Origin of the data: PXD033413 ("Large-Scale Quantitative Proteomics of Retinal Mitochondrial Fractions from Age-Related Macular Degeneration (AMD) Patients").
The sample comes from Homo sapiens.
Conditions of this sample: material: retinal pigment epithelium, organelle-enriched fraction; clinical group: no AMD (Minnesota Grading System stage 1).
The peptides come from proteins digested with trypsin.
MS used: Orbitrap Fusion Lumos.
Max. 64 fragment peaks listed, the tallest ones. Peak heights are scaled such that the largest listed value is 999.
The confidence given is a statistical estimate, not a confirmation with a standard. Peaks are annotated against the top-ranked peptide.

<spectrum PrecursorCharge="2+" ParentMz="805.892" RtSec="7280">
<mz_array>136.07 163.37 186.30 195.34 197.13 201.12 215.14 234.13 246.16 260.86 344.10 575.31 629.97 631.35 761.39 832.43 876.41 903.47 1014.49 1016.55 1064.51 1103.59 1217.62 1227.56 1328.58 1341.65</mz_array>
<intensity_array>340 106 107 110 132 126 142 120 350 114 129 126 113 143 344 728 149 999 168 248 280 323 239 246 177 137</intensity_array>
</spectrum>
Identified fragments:
* 246.16 = y2 +AR
* 575.31 = y5 +LTD
* 761.39 = y6 +W
* 832.43 = y7 +A
* 903.47 = y8 +A
* 1016.55 = y9 +L
* 1103.59 = y10 +S
* 1217.62 = y11 +N
* 197.13 = internal LT-H2O
* 201.12 = internal SL
* 215.14 = internal LT
* 136.07 = immonium Y
Rank 1: ETYNSLAAWLTDAR [99%]
Share of listed intensity explained: 66%
Cleavages seen: 8 of 13
Precursor neutral mass: 1609.769 Da